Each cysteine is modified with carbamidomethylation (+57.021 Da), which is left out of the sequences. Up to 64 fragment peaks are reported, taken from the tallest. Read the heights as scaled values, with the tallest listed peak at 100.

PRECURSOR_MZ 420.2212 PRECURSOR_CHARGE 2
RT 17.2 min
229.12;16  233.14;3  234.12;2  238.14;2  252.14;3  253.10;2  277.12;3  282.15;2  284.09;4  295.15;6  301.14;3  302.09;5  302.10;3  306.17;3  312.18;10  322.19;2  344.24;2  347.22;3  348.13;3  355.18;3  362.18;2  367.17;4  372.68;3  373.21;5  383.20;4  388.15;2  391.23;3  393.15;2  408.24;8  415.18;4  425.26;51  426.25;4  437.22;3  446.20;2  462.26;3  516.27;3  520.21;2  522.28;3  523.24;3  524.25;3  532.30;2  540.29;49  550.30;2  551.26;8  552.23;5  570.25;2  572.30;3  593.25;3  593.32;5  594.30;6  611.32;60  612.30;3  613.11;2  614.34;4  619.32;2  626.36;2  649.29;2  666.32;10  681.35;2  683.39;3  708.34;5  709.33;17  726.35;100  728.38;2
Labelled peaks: 229.12: b2, 282.15: b3-H2O, 306.17: y5^2, 408.24: y3-NH3, 415.18: b4, 425.26: y3, 437.22: int. LADH, 522.28: y4-H2O, 540.29: y4, 593.32: y5-H2O, 594.30: y5-NH3, 611.32: y5
Peptide call: DLADHLR
Probability: 0.70
Alternative assignments: LDADHLR (confidence 0.20)
Two adjacent residues could be the other way round.
Neutral mass: 838.428 Da

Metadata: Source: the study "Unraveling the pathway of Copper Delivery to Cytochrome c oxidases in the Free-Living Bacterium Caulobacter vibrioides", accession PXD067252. The material is from Caulobacter vibrioides NA1000. The sample: strain: NA1000; material: whole cells. Proteolysis was carried out with trypsin. Analysis was carried out on timsTOF Pro.